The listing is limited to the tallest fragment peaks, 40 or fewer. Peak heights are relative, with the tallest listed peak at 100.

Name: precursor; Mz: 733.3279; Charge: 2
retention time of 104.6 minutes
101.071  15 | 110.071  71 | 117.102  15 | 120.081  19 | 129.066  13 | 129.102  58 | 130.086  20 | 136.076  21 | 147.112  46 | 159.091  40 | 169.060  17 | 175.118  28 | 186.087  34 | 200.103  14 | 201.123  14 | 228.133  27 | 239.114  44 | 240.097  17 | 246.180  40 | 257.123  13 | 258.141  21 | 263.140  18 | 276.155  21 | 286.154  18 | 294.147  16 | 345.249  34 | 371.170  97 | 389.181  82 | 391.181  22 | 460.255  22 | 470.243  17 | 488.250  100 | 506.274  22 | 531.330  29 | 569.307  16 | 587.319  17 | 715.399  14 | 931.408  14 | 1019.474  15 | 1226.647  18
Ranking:
1. GQEEQQEFVDEK [90%]
Theoretical neutral mass: 1464.6369 Da | Precursor error: +3.0 ppm | Share of listed intensity explained: 23% | Protein: Bystin (bysl, Q7T3F8) | Residues: 37-48 | Species: Danio rerio | Observed mass: 1464.641 Da | Order not fixed by the main ion series: G1-Q2, E3-V9
Peak annotations:
101.071  15 = Imm-Q | 110.071  71 = ? | 117.102  15 = ? | 120.081  19 = Imm-F | 129.066  13 = ? | 129.102  58 = y1-H2O | 130.086  20 = y1-NH3 | 136.076  21 = ? | 147.112  46 = y1 | 159.091  40 = ? | 169.060  17 = b2-NH3 | 175.118  28 = ? | 186.087  34 = b2 | 200.103  14 = ? | 201.123  14 = ? | 228.133  27 = ? | 239.114  44 = ? | 240.097  17 = ? | 246.180  40 = ? | 257.123  13 = ? | 258.141  21 = y2-H2O | 263.140  18 = ? | 276.155  21 = y2 | 286.154  18 = ? | 294.147  16 = ? | 345.249  34 = ? | 371.170  97 = ? | 389.181  82 = ? | 391.181  22 = y3 | 460.255  22 = ? | 470.243  17 = ? | 488.250  100 = ? | 506.274  22 = ? | 531.330  29 = ? | 569.307  16 = ? | 587.319  17 = ? | 715.399  14 = ? | 931.408  14 = ? | 1019.474  15 = ? | 1226.647  18 = ?

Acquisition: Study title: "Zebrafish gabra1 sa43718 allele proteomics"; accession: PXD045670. Source organism: Danio rerio. Recorded for this sample: material: whole brain homogenate. Digest: trypsin. For these measurements the instrument was Q Exactive.